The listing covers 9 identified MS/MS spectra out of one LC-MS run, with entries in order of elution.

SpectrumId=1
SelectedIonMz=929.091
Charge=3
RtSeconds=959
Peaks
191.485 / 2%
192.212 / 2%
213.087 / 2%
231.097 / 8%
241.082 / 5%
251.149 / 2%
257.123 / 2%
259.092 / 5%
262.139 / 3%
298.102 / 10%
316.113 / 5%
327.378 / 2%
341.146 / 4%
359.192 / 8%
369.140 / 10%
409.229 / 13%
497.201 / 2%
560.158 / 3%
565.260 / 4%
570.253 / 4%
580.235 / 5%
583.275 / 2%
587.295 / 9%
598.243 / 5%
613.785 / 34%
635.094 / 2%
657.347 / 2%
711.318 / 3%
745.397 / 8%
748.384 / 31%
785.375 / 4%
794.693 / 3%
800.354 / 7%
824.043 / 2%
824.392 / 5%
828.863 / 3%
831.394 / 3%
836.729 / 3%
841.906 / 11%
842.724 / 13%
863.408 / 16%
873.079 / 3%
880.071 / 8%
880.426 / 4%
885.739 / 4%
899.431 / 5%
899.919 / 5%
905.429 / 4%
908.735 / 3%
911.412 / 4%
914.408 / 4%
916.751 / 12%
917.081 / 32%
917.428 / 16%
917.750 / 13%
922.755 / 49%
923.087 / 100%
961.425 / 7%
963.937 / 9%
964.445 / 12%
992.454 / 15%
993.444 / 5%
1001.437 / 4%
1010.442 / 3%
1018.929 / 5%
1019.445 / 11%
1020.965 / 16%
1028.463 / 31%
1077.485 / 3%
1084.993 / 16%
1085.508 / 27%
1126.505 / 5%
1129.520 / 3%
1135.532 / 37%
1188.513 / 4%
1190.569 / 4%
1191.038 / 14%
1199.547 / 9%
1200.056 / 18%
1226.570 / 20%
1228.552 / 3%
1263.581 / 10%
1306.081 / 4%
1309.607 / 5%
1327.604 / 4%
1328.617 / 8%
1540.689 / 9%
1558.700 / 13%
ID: EEGAQTLEEDRAQTPHEDGGPQPHR at M+1 (confidence 90%)
Modifications: none | Elemental formula: C113H174N38O45 | Theoretical neutral mass: 2783.2495 Da | Protein match: E3 ubiquitin-protein ligase TRIM56 (TRIM56, Q9BRZ2)
Assigned peaks: y_3+ at 409.229; y_7+ at 748.384; y_8+ at 863.408; y_9+ at 992.454; y_10+ at 1129.520; y_10++ at 565.260; y_11+ at 1226.570; y_11++ at 613.785; y_12+ at 1327.604; y_15++ at 841.906; y_16++ at 899.431; y_17++ at 963.937; y_18++ at 1028.463; y_19++ at 1084.993; y_20++ at 1135.532; y_21++ at 1199.547; y_23++ at 1263.581; y_23+++ at 842.724; y_24+++ at 885.739; b_2+ at 259.092; b_3+ at 316.113; b_14+ at 1558.700; b_17++ at 961.425; b_18++ at 1018.929; b_22++ at 1188.513; y_12-H2O+ at 1309.607; y_18-H2O++ at 1019.445; y_20-H2O++ at 1126.505; y_21-H2O++ at 1190.569; y_21-NH3++ at 1191.038; b_2-H2O+ at 241.082; b_3-H2O+ at 298.102; b_4-H2O+ at 369.140; b_5-H2O+ at 497.201; b_6-H2O+ at 598.243; b_7-H2O+ at 711.318; b_14-H2O+ at 1540.689; b_18-NH3++ at 1010.442; b_23-NH3++ at 1228.552; a_2+ at 231.097; precursor-H2O+++ at 922.755; precursor-NH3+++ at 923.087; internal-GAQ at 257.123; y_17++ isotope at 964.445; y_21++ isotope at 1200.056; y_12+ isotope at 1328.617

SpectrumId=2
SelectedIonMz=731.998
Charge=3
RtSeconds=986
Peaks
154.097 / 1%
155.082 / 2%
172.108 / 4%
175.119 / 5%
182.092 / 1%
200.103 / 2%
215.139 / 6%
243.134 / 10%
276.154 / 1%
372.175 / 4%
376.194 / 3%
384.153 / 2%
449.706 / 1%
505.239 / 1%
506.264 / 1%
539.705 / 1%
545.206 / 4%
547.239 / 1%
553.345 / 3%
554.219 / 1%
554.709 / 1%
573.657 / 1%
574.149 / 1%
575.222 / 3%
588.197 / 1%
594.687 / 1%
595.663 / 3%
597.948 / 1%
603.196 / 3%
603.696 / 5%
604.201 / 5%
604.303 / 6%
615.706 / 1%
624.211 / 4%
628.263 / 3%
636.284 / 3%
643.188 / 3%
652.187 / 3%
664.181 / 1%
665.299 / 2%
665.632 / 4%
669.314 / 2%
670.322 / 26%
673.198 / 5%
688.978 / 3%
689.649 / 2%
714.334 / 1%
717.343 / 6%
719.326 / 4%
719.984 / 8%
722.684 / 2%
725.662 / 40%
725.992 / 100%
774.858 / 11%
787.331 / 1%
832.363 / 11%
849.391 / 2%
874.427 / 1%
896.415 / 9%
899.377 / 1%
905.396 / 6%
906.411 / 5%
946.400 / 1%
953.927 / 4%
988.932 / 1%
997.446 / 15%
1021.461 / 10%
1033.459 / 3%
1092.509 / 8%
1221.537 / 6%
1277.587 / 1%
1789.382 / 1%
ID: QASDKDDRPFQGEDVENSR at M+1 (confidence 90%)
Modifications: none | Elemental formula: C88H137N29O37 | Theoretical neutral mass: 2191.9730 Da | Protein match: Afadin (AFDN, P55196)
Assigned peaks: y_1+ at 175.119; y_3+ at 376.194; y_4+ at 505.239; y_5+ at 604.303; y_6+ at 719.326; y_8+ at 905.396; y_9+ at 1033.459; y_11+ at 1277.587; y_12++ at 717.343; y_13++ at 774.858; y_14++ at 832.363; y_15++ at 896.415; y_16++ at 953.927; y_17++ at 997.446; y_17+++ at 665.299; y_18+++ at 688.978; b_2+ at 200.103; y_17-NH3++ at 988.932; b_2-H2O+ at 182.092; b_4-H2O+ at 384.153; b_6-NH3+ at 628.263; b_8-NH3+ at 899.377; b_8-H2O++ at 449.706; b_11-NH3++ at 636.284; a_2+ at 172.108; precursor-H2O+++ at 725.662; precursor-NH3+++ at 725.992; y_17+++ isotope at 665.632

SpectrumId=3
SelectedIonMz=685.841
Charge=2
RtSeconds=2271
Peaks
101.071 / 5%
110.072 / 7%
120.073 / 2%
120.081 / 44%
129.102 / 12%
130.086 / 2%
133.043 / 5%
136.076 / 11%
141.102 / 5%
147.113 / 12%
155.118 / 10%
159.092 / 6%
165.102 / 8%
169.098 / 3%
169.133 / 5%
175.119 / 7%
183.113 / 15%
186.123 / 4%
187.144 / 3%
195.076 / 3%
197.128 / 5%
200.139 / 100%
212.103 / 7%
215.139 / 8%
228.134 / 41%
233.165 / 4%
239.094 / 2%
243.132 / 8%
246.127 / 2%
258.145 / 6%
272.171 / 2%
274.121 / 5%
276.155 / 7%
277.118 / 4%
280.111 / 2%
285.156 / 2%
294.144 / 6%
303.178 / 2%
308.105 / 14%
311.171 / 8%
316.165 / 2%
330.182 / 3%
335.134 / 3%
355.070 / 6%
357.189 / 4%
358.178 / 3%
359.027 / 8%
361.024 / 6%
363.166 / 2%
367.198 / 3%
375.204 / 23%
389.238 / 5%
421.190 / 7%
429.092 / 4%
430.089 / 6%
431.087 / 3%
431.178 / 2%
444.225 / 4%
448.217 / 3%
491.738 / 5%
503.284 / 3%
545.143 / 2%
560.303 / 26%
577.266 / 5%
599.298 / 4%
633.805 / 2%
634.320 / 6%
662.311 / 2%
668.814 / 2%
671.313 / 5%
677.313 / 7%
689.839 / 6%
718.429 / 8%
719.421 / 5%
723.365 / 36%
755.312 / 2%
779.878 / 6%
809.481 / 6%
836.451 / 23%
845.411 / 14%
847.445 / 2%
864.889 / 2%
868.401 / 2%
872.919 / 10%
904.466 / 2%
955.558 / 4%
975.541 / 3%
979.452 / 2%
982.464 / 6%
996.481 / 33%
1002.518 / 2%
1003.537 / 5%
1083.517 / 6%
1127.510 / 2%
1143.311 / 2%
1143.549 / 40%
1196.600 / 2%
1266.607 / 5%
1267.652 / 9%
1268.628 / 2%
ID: NLFC(cam)LYGNIEK (confidence 99%)
Modifications: carbamidomethylation on C4 | Elemental formula: C62H95N15O18S | Theoretical neutral mass: 1369.6700 Da | Protein match: Heterogeneous nuclear ribonucleoprotein L-like (HNRNPLL, Q8WVV9)
Assigned peaks: y_1+ at 147.113; y_2+ at 276.155; y_3+ at 389.238; y_4+ at 503.284; y_5+ at 560.303; y_6+ at 723.365; y_7+ at 836.451; y_8+ at 996.481; y_9+ at 1143.549; b_2+ at 228.134; b_3+ at 375.204; b_7+ at 868.401; y_1-H2O+ at 129.102; y_1-NH3+ at 130.086; y_2-H2O+ at 258.145; y_8-NH3+ at 979.452; b_3-H2O+ at 357.189; b_3-NH3+ at 358.178; a_2+ at 200.139; internal-IE-CO at 215.139; internal-IE at 243.132; internal-C(cam)L-CO at 246.127; internal-C(cam)L at 274.121; internal-FC(cam)-CO at 280.111; internal-GNI at 285.156; internal-FC(cam) at 308.105; internal-YGN at 335.134; internal-LFC(cam) at 421.190; internal-LYGN at 448.217; Imm-F at 120.081; Imm-C(cam) at 133.043; Imm-Y at 136.076

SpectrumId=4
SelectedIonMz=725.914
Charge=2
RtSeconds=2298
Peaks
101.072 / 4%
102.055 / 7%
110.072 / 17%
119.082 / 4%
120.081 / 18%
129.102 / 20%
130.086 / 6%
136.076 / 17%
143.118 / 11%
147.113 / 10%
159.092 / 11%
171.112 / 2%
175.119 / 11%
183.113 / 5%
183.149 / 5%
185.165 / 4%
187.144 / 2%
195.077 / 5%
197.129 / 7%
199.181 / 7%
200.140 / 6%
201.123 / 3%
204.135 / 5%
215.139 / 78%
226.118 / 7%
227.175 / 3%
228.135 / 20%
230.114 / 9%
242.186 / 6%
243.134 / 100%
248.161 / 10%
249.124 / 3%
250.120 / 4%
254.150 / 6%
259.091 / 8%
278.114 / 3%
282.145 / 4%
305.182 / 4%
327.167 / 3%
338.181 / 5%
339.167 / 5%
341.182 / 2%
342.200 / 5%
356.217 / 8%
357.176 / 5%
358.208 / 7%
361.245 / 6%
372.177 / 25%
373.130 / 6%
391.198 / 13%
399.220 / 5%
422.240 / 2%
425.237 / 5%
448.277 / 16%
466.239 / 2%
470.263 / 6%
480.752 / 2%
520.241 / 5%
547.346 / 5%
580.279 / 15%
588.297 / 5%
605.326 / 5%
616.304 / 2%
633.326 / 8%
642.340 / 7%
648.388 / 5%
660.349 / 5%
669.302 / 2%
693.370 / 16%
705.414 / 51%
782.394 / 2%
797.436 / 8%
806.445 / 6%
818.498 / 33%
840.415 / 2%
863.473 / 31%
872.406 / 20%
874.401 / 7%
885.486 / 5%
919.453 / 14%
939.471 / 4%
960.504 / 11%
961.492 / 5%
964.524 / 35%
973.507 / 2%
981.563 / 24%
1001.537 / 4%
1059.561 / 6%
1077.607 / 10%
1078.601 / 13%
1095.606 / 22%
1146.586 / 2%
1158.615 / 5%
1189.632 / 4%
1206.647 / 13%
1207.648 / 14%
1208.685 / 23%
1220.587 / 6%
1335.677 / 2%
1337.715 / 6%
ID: IELNYLGTVSLTK (confidence 99%)
Modifications: none | Elemental formula: C66H111N15O21 | Theoretical neutral mass: 1449.8079 Da | Protein match: Dehydrogenase/reductase SDR family member 7 (DHRS7, Q9Y394)
Assigned peaks: y_1+ at 147.113; y_2+ at 248.161; y_3+ at 361.245; y_4+ at 448.277; y_5+ at 547.346; y_6+ at 648.388; y_7+ at 705.414; y_8+ at 818.498; y_9+ at 981.563; y_10+ at 1095.606; y_11+ at 1208.685; b_2+ at 243.134; b_3+ at 356.217; b_4+ at 470.263; b_5+ at 633.326; y_1-H2O+ at 129.102; y_1-NH3+ at 130.086; b_5-NH3+ at 616.304; a_2+ at 215.139; a_5+ at 605.326; internal-LG-CO at 143.118; internal-LG at 171.112; internal-TV-H2O at 183.113; internal-LN-CO at 200.140; internal-TV at 201.123; internal-LN at 228.135; internal-NY-CO at 250.120; internal-NY at 278.114; internal-ELN-H2O at 339.167; internal-ELN at 357.176; internal-LNY at 391.198; internal-ELNY at 520.241; Imm-E at 102.055; Imm-Y at 136.076
Probable co-eluting peptide: IEELTGLLNQYR/2 at m/z 724.89, with y_1+ at 175.119; y_2+ at 338.181; b_3+ at 372.177; y_3+ at 466.239; y_5+ at 693.370; y_7+ at 863.473; y_8+ at 964.524; y_9+ at 1077.607; y_10+ at 1206.647

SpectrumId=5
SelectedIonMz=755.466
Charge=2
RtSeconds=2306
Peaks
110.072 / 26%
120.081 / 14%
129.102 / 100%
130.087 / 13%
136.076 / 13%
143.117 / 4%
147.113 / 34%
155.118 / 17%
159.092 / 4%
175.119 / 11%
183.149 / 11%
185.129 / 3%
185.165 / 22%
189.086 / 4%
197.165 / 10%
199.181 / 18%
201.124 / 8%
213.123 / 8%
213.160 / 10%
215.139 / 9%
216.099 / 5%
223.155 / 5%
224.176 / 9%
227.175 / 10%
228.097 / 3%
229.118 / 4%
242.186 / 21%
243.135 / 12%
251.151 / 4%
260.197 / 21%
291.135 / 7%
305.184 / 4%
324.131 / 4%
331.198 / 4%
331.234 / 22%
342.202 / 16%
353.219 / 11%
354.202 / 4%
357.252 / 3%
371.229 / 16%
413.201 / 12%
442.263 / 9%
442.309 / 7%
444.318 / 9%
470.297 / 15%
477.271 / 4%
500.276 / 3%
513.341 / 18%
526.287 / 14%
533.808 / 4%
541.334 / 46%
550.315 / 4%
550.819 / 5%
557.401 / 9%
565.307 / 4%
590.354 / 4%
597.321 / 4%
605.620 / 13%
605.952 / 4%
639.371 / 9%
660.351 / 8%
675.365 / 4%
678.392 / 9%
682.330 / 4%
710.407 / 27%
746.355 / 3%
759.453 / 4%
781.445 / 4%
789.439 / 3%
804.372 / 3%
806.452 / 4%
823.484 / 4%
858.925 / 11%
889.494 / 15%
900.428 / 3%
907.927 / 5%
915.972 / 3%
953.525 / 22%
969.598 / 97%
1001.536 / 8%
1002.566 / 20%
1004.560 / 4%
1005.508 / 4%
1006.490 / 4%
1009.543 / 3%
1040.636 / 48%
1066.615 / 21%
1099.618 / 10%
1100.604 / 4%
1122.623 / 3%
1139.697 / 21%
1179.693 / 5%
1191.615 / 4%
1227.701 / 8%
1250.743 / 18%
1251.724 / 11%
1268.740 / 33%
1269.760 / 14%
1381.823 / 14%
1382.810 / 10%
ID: KLEVAPISDIIAIK (confidence 99%)
Modifications: none | Elemental formula: C70H124N16O20 | Theoretical neutral mass: 1508.9178 Da | Protein match: Electron transfer flavoprotein subunit alpha, mitochondrial (ETFA, P13804)
Assigned peaks: y_1+ at 147.113; y_2+ at 260.197; y_3+ at 331.234; y_4+ at 444.318; y_5+ at 557.401; y_7+ at 759.453; y_9+ at 969.598; y_10+ at 1040.636; y_11+ at 1139.697; y_12+ at 1268.740; y_13+ at 1381.823; b_2+ at 242.186; b_3+ at 371.229; b_4+ at 470.297; b_5+ at 541.334; b_9+ at 953.525; b_9++ at 477.271; b_10+ at 1066.615; b_10++ at 533.808; b_11+ at 1179.693; b_11++ at 590.354; b_12+ at 1250.743; y_1-H2O+ at 129.102; y_1-NH3+ at 130.087; y_12-NH3+ at 1251.724; b_2-H2O+ at 224.176; b_3-H2O+ at 353.219; b_3-NH3+ at 354.202; a_5+ at 513.341; internal-IA at 185.129; internal-II-CO at 199.181; internal-IS at 201.124; internal-LE-CO at 215.139; internal-II at 227.175; internal-EV at 229.118; internal-LE at 243.135; internal-LEV at 342.202; internal-PISD at 413.201; internal-PISDI at 526.287; internal-PISDII at 639.371

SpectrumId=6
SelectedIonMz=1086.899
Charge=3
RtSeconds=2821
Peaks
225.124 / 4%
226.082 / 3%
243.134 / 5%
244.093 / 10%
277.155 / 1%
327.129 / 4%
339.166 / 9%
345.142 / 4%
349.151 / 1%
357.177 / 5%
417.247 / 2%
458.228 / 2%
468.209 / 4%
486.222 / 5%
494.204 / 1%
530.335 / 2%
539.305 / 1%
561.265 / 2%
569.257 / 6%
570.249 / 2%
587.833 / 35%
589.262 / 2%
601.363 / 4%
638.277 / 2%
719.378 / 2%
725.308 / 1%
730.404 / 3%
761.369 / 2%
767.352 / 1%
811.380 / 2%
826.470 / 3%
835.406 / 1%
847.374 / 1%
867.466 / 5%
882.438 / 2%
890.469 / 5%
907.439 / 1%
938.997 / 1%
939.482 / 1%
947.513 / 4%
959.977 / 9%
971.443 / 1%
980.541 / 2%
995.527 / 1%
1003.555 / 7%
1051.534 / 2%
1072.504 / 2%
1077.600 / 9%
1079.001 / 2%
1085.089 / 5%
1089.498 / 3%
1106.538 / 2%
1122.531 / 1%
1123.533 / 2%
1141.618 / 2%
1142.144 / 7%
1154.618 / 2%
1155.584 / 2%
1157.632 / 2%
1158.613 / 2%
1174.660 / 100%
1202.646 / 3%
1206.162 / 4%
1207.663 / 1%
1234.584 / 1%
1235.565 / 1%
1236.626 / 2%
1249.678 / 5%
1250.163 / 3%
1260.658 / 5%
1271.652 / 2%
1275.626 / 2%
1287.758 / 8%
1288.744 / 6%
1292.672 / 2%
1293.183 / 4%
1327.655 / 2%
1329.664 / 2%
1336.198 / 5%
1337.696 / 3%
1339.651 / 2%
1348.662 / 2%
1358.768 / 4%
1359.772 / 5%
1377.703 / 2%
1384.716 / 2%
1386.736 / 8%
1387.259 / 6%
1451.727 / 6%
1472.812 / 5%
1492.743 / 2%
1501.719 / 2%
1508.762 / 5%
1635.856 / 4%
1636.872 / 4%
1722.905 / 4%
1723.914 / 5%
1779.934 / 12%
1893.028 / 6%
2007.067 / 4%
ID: EINETSSSQLYLLGSYNALPPLHEALLER at M+1 (confidence 90%)
Modifications: none | Elemental formula: C145H229N37O48 | Theoretical neutral mass: 3256.6616 Da | Protein match: Threonine synthase-like 1 (THNSL1, Q8IYQ7)
Assigned peaks: y_3+ at 417.247; y_4+ at 530.335; y_5+ at 601.363; y_6+ at 730.404; y_7+ at 867.466; y_8+ at 980.541; y_9+ at 1077.600; y_9++ at 539.305; y_10+ at 1174.660; y_10++ at 587.833; y_11+ at 1287.758; y_12+ at 1358.768; y_13+ at 1472.812; y_14+ at 1635.856; y_15+ at 1722.905; y_16+ at 1779.934; y_16++ at 890.469; y_17+ at 1893.028; y_18++ at 1003.555; y_19++ at 1085.089; y_20++ at 1141.618; y_23++ at 1292.672; y_24++ at 1336.198; y_25++ at 1386.736; b_2+ at 243.134; b_3+ at 357.177; b_4+ at 486.222; b_10+ at 1089.498; y_10-NH3+ at 1157.632; y_25-H2O++ at 1377.703; b_2-H2O+ at 225.124; b_3-H2O+ at 339.166; b_4-H2O+ at 468.209; b_5-H2O+ at 569.257; b_5-NH3+ at 570.249; b_11-NH3+ at 1235.565; internal-NE-H2O at 226.082; internal-NE at 244.093; internal-LY at 277.155; internal-NET-H2O at 327.129; internal-NET at 345.142; internal-YNA at 349.151; y_23++ isotope at 1293.183; y_12+ isotope at 1359.772; y_14+ isotope at 1636.872; y_15+ isotope at 1723.914

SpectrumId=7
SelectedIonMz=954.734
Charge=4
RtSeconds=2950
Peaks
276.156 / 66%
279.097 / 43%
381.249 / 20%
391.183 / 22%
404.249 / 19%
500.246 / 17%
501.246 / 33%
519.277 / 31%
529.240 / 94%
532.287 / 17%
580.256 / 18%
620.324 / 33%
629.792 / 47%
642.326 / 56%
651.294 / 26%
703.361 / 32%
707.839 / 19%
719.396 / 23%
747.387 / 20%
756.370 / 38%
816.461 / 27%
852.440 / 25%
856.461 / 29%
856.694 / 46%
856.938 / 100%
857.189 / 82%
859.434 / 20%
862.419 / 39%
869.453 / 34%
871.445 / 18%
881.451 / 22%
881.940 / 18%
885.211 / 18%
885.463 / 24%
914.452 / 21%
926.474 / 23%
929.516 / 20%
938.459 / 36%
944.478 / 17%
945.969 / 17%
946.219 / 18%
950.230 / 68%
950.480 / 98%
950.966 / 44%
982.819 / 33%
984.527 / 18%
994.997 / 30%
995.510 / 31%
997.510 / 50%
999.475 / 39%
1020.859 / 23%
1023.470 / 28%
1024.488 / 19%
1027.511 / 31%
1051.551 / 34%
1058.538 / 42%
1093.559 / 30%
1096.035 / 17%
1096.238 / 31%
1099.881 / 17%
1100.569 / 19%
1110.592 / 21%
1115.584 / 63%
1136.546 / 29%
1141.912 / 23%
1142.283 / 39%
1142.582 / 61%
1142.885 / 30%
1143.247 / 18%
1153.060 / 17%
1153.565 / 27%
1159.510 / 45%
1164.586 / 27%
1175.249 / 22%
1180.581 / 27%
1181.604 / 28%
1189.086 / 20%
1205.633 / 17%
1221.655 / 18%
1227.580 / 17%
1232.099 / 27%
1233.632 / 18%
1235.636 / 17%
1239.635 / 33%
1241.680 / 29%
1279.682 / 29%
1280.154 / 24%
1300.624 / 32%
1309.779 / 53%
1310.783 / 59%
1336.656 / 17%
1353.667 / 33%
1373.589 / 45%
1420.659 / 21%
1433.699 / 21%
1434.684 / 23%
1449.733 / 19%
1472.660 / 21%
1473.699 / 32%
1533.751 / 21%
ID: DYIHINIGALELSANHNILQIVDVC(cam)HDVEKDEK at M+1 (confidence 90%)
Modifications: carbamidomethylation on C25 | Elemental formula: C166H264N46O55S | Theoretical neutral mass: 3813.8996 Da | Protein match: Probable ATP-dependent RNA helicase DDX5 (DDX5, P17844)
Assigned peaks: y_2+ at 276.156; y_3+ at 391.183; y_4+ at 519.277; y_6+ at 747.387; y_7+ at 862.419; y_8+ at 999.475; y_8++ at 500.246; y_9+ at 1159.510; y_9++ at 580.256; y_10++ at 629.792; y_11+ at 1373.589; y_12+ at 1472.660; y_17++ at 1027.511; y_18++ at 1096.035; y_19++ at 1153.060; y_21++ at 1232.099; y_22+++ at 859.434; y_26+++ at 982.819; y_28+++ at 1058.538; y_29+++ at 1096.238; y_30+++ at 1141.912; y_30++++ at 856.694; b_2+ at 279.097; b_4+ at 529.240; b_5+ at 642.326; b_6+ at 756.370; b_7+ at 869.453; b_8+ at 926.474; b_9+ at 997.510; b_10+ at 1110.592; b_11+ at 1239.635; b_11++ at 620.324; b_16++ at 881.451; b_17++ at 938.459; b_18++ at 994.997; b_19++ at 1051.551; b_20++ at 1115.584; b_22++ at 1221.655; b_31+++ at 1180.581; b_7-NH3+ at 852.440; b_10-NH3+ at 1093.559; a_4+ at 501.246; precursor-NH3++++ at 950.230; y_30++++ isotope at 856.938; y_30++++ 2nd isotope at 857.189; precursor-NH3++++ isotope at 950.480; y_19++ isotope at 1153.565

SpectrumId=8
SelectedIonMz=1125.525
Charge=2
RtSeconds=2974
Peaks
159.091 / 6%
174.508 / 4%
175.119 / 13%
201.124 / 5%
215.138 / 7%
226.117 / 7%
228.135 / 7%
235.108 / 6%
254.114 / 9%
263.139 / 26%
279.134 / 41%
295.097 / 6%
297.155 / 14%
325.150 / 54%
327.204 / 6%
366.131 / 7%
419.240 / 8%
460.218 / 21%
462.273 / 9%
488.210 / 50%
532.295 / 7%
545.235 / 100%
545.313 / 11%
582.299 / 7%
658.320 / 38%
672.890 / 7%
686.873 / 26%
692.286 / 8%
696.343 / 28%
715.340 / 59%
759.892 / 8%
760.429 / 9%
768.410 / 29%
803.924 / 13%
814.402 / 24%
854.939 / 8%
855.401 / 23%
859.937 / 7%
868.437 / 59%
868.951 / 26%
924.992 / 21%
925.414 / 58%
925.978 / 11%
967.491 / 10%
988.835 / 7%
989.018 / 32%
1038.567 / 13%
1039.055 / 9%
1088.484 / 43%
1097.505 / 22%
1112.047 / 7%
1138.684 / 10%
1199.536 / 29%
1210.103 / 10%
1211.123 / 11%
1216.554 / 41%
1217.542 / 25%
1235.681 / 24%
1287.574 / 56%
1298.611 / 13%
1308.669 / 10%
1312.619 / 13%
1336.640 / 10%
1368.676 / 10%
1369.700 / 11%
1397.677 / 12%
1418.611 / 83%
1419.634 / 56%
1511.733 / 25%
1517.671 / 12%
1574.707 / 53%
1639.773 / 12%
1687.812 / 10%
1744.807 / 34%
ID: QAAAYGLGVMAQYGGDNYRPF at M+1 (confidence 85%)
Modifications: none | Elemental formula: C101H145N27O30S | Theoretical neutral mass: 2248.0371 Da | Protein match: Importin-5 (IPO5, O00410)
Assigned peaks: y_2+ at 263.139; y_3+ at 419.240; y_4+ at 582.299; y_5+ at 696.343; y_8+ at 925.414; y_9+ at 1088.484; y_10+ at 1216.554; y_11+ at 1287.574; y_12+ at 1418.611; y_13+ at 1517.671; y_14+ at 1574.707; y_15+ at 1687.812; y_16+ at 1744.807; b_3-NH3+ at 254.114; b_4-NH3+ at 325.150; b_5-NH3+ at 488.210; b_6-NH3+ at 545.235; b_7-NH3+ at 658.320; b_8-NH3+ at 715.340; b_9-NH3+ at 814.402; internal-GLG at 228.135; internal-AY at 235.108; internal-GLGV at 327.204

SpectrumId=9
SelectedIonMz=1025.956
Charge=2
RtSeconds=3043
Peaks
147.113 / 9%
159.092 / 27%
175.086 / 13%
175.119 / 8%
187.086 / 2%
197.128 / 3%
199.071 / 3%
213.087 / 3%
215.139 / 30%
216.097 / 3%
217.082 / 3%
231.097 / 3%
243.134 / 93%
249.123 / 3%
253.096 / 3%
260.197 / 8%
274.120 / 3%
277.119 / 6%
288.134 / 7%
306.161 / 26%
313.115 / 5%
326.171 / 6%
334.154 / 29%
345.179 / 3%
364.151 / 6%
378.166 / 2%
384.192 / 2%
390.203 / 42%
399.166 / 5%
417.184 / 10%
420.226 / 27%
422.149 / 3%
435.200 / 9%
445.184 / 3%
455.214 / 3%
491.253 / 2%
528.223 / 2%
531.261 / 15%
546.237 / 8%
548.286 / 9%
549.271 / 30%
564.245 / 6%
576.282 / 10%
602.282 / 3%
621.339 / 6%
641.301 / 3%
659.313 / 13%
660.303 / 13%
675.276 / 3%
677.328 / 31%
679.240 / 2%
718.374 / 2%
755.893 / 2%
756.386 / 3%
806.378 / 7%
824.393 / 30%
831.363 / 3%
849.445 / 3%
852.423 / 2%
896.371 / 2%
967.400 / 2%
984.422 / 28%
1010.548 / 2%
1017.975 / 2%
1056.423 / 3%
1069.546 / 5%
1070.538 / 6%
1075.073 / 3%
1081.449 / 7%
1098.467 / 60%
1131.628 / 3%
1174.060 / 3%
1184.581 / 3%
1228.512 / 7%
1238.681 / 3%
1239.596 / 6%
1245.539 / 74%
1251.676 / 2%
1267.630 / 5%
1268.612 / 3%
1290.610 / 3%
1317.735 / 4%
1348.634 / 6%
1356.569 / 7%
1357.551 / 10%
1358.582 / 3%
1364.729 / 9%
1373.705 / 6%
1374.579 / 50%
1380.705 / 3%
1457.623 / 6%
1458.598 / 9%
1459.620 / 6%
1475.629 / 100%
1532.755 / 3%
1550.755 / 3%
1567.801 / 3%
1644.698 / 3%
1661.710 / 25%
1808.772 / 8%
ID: LEFWTEFNC(cam)FQEC(cam)LK (confidence 99%)
Modifications: carbamidomethylation on C9 and carbamidomethylation on C13 | Elemental formula: C94H131N21O27S2 | Theoretical neutral mass: 2049.8965 Da | Protein match: Isoleucine--tRNA ligase, cytoplasmic (IARS1, P41252)
Assigned peaks: y_1+ at 147.113; y_2+ at 260.197; y_3+ at 420.226; y_4+ at 549.271; y_6+ at 824.393; y_7+ at 984.422; y_8+ at 1098.467; y_9+ at 1245.539; y_11+ at 1475.629; y_12+ at 1661.710; y_12++ at 831.363; y_13+ at 1808.772; b_2+ at 243.134; b_3+ at 390.203; b_4+ at 576.282; b_5+ at 677.328; b_6+ at 806.378; b_10+ at 1374.579; y_4-H2O+ at 531.261; y_5-NH3+ at 660.303; y_7-NH3+ at 967.400; y_8-NH3+ at 1081.449; y_9-NH3+ at 1228.512; y_11-H2O+ at 1457.623; y_11-NH3+ at 1458.598; y_12-NH3+ at 1644.698; y_13-NH3++ at 896.371; b_5-H2O+ at 659.313; b_10-H2O+ at 1356.569; b_10-NH3+ at 1357.551; a_2+ at 215.139; a_4+ at 548.286; internal-TE-H2O at 213.087; internal-TE at 231.097; internal-EF-CO at 249.123; internal-C(cam)L at 274.120; internal-EF at 277.119; internal-WT at 288.134; internal-FW-CO at 306.161; internal-FW at 334.154; internal-TEF at 378.166; internal-FNC(cam) at 422.149; internal-FWT at 435.200; internal-EFWT at 564.245; Imm-W at 159.092

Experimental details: Species sampled: Homo sapiens. Fragmented using HCD.